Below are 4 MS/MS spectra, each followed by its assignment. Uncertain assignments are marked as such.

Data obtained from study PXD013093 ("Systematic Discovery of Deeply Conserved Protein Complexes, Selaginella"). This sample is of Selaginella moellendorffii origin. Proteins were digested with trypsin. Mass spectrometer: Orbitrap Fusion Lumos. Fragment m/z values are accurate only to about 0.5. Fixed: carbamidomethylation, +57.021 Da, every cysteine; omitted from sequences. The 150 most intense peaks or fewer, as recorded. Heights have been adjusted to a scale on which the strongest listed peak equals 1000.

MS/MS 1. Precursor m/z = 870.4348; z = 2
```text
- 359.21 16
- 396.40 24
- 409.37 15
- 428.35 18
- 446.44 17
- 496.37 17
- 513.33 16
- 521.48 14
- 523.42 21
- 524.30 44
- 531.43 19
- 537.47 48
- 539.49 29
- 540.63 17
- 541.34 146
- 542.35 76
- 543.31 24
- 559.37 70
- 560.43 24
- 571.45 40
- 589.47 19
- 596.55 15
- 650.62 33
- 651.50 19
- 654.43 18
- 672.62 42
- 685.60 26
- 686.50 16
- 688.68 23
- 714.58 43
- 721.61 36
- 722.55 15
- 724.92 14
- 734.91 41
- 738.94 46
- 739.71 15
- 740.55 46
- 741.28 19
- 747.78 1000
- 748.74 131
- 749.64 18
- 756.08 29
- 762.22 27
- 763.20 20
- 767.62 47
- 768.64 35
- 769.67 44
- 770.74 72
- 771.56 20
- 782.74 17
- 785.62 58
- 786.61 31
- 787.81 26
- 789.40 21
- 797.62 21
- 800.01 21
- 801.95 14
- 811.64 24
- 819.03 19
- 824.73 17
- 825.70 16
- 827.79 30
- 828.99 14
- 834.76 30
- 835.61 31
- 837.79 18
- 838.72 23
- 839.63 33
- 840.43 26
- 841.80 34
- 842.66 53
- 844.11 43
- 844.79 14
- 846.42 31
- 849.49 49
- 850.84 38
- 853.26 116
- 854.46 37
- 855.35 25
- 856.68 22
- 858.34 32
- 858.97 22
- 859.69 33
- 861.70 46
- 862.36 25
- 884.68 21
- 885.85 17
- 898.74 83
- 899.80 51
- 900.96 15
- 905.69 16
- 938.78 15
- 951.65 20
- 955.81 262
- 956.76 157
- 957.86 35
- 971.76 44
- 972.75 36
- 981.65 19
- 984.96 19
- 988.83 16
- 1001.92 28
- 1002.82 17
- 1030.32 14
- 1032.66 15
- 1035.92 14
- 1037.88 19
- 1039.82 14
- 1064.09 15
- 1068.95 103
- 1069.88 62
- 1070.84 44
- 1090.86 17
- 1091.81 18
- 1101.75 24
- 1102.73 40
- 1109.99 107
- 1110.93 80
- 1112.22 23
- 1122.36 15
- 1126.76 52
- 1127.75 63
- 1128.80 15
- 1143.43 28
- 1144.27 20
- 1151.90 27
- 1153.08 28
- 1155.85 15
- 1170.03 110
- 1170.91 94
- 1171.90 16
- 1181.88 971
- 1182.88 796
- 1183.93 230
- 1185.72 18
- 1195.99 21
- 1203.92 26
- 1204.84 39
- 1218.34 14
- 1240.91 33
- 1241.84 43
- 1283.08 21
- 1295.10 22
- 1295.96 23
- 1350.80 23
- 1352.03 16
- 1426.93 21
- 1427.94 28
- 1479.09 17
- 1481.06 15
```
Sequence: N(deam)DQSIPLSYALFQSR
Posterior probability: 50%
Competing matches: NDQ(deam)SIPLSYALFQSR (45%)
Positional isomers that this scan does not fully resolve.
Protein: Glucan endo-1,3-beta-D-glucosidase (SELMODRAFT_233178, D8S5L2) | Measured neutral mass: 1738.855 Da
Interpreted peaks for the first candidate: 541.34: b5-H2O; 559.37: b5; 560.43: b5 M+1; 1181.88: y10; 1182.88: y10 M+1; 1350.80: b12

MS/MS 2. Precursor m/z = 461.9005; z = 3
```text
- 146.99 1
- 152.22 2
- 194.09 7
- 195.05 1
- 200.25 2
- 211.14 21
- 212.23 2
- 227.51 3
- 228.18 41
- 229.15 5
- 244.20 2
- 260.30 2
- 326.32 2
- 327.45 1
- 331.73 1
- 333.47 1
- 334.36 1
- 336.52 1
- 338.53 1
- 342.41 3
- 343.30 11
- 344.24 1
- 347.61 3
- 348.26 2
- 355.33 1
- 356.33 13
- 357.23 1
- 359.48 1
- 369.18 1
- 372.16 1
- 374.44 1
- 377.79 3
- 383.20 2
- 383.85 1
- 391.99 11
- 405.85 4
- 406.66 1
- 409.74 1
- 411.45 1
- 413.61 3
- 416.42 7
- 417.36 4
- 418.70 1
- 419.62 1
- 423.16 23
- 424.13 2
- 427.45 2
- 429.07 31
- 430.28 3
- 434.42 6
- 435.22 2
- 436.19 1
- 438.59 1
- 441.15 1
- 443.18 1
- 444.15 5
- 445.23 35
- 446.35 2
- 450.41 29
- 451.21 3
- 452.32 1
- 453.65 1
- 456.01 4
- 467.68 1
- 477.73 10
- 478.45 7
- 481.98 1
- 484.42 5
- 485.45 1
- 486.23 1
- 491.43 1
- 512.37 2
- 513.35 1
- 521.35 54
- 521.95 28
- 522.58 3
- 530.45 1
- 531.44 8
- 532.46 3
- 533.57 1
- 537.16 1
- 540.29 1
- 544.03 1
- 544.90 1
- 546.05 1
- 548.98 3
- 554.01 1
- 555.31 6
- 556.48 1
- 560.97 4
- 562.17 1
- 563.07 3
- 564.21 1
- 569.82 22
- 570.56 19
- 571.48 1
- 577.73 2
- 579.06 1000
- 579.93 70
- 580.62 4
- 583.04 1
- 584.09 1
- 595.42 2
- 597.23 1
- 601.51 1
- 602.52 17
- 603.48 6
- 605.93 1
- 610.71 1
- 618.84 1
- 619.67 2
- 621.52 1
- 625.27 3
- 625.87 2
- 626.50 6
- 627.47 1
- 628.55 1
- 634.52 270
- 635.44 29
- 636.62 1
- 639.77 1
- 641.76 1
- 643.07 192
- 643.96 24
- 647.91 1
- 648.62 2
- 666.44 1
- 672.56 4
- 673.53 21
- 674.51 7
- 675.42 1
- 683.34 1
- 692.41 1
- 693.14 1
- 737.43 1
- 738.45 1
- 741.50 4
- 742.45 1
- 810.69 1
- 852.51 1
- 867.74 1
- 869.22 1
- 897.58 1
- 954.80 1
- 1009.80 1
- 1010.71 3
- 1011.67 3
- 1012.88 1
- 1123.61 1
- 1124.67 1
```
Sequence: VQDSSGHAAN(deam)GVLK
Posterior probability: 80%
Measured neutral mass: 1382.680 Da
Interpreted peaks: 211.14: b2-NH3; 228.18: b2; 429.07: y13^3; 521.35: y11^2; 569.82: y12-H2O^2; 579.06: y12^2; 643.07: y13^2; 673.53: y7; 674.51: y7 M+1

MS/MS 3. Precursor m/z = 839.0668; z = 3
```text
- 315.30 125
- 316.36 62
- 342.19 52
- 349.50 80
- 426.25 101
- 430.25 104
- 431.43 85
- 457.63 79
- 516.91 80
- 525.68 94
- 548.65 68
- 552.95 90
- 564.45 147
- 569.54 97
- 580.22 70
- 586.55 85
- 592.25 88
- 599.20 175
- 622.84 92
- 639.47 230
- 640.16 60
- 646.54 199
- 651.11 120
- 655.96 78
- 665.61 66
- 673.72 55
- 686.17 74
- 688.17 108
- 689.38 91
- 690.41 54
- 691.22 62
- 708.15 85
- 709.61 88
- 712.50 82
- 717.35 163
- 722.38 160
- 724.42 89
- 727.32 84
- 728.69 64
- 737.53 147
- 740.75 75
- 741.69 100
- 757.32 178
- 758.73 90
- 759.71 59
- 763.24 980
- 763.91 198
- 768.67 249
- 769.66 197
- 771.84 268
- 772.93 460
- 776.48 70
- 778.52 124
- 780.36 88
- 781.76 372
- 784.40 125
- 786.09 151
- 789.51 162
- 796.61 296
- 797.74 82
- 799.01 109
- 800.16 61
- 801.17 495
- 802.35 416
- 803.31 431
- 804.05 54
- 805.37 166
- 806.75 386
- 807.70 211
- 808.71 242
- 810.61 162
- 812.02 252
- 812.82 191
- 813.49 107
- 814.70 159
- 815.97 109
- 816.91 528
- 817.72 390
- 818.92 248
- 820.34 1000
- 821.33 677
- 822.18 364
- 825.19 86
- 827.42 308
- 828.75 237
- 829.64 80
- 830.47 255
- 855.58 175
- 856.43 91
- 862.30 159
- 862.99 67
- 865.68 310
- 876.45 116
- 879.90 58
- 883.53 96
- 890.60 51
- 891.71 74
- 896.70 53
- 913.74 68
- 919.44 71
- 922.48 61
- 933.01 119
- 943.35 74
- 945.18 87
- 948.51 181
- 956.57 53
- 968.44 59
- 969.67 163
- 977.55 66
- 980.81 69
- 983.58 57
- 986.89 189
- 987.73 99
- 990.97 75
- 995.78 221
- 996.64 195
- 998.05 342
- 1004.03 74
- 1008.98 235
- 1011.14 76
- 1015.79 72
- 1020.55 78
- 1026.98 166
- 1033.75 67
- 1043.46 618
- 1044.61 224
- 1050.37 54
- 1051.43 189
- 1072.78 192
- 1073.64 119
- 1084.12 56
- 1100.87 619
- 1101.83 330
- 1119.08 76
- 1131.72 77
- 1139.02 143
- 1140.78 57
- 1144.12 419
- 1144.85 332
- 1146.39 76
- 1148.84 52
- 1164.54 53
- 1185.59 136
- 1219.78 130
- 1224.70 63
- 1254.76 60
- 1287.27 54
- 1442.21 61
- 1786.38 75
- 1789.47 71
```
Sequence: DIPAKPTTSPESAM(ox)GCSPGALDPAK selected as M+1
Posterior probability: 99%
Protein: Uncharacterized protein AIR3L5b-2 (AIR3L5b-2, D8SHW7) | Measured neutral mass: 2514.179 Da (M+1 peak)
Interpreted peaks: 315.30: y3; 430.25: y4; 569.54: b11^2; 639.47: b13-H2O^2; 830.47: b16^2; 855.58: y9; 856.43: y9 M+1; 883.53: a9; 896.70: y18^2; 922.48: b18^2; 995.78: y20^2; 1043.46: b21^2; 1100.87: b22^2; 1224.70: b12

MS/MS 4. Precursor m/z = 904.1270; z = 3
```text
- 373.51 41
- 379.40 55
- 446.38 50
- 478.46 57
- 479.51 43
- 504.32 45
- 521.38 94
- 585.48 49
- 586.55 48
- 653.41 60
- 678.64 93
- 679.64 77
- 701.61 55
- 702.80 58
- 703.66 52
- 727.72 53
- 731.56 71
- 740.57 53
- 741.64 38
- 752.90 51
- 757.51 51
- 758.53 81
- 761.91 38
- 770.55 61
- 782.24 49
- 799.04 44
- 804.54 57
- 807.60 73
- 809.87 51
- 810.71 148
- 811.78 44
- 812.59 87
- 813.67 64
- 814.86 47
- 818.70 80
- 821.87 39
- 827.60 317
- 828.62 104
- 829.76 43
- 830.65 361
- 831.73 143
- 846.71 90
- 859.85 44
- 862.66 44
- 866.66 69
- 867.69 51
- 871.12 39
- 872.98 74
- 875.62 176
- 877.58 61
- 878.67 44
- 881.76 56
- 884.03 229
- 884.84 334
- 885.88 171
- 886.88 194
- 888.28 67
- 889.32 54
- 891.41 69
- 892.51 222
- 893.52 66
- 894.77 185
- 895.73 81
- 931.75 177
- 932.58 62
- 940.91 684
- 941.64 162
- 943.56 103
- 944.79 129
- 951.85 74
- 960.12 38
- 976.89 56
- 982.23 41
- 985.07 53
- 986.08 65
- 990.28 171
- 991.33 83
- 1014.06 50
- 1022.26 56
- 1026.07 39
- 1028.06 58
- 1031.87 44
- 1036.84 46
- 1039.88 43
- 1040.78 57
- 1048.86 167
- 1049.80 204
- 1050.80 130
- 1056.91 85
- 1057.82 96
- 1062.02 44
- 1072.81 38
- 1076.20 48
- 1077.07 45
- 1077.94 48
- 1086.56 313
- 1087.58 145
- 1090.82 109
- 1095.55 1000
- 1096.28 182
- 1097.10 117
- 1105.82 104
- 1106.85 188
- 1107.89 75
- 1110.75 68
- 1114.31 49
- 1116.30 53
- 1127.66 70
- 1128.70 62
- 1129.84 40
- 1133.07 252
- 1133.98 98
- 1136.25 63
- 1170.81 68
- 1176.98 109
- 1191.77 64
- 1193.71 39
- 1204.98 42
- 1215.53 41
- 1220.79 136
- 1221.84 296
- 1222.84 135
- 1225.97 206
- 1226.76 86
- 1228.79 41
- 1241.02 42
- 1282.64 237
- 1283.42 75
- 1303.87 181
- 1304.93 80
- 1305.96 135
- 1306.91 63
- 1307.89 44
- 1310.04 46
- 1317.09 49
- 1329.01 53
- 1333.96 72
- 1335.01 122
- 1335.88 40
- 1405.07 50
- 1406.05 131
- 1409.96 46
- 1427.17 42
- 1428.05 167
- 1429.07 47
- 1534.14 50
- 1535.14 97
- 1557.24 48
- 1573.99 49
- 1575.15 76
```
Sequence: YGSNVPLVLLNSFNTDEDTEQILK selected as M+1
Posterior probability: 80%
Measured neutral mass: 2709.359 Da (M+1 peak)
Interpreted peaks: 521.38: b5; 810.71: b15^2; 827.60: y14^2; 830.65: b8; 831.73: b8 M+1; 884.03: y15^2; 940.91: y16^2; 943.56: b9; 990.28: y17^2 or b18^2; 1086.56: y19-NH3^2 or y19-H2O^2; 1095.55: y19^2; 1096.28: b20-H2O^2; 1225.97: b22^2